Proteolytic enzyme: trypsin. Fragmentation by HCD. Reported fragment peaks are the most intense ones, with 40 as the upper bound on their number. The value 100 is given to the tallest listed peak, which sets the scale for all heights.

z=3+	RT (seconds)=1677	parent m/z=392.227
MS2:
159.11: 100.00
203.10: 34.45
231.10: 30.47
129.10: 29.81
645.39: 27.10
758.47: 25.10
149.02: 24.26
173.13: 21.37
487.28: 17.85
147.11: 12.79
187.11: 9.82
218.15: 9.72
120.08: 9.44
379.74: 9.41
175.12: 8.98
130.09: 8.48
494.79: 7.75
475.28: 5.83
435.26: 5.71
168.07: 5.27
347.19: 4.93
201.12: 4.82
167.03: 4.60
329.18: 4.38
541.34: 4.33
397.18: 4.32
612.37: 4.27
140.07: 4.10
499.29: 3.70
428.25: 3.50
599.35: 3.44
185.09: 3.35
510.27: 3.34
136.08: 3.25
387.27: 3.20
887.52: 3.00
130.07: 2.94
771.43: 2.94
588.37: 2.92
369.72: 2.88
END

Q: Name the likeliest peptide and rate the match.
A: SVTELGLKEAK
How sure: very high

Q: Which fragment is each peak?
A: y1-18 129.10 | y1-17 130.09 | y1 147.11 | a2 159.11 | b2 187.11 | y2-17 201.12 | internal-TE-28 203.10 | y2 218.15 | internal-TE 231.10 | y3-18 329.18 | y3 347.19 | y7^2 379.74 | internal-GLKE 428.25 | y8-18^2 435.26 | y4 475.28 | y9^2 494.79 | y5 588.37 | y6 645.39 | y7 758.47 | y8 887.52

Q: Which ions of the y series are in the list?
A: y1, y2, y3, y4, y5, y6, y7, y8 and y9.

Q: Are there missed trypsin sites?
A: The enzyme failed to cut after K8, giving a count of 1.

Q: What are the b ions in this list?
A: b2.